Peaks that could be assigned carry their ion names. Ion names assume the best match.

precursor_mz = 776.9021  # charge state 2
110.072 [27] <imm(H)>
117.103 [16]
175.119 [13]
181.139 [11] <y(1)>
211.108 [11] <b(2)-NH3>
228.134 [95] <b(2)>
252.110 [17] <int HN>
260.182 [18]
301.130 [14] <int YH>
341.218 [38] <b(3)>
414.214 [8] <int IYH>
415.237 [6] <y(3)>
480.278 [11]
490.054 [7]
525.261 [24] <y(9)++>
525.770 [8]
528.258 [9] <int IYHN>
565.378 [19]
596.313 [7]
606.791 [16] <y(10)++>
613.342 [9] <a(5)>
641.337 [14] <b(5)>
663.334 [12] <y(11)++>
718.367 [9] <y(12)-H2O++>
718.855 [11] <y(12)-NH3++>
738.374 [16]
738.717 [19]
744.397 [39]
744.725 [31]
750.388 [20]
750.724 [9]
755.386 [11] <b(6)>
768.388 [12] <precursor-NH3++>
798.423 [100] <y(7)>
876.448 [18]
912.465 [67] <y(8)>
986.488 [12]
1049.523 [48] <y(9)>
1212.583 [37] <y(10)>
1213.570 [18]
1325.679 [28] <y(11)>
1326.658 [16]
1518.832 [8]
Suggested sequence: VQIYHNPTANSFR(+6.02), 99%
Mods: a heavy SILAC label on R13
Cleavages seen: 7 of 12
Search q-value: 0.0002
Source protein: Vasodilator-stimulated phosphoprotein (VASP, P50552)
Location: 36-48
Protein's organism: Homo sapiens
Measured neutral mass: 1551.790 Da
Residues the ladder does not order: V1-Q2, P7-N10, S11-F12

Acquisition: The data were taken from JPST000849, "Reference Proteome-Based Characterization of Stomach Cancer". Sampled organism(s): Homo sapiens. Sample conditions: strain: SNU-1; material: cells; health: stomach cancer; fraction: fraction 7. Digestion protease: trypsin. Instrument = Q Exactive; fragmentation = HCD.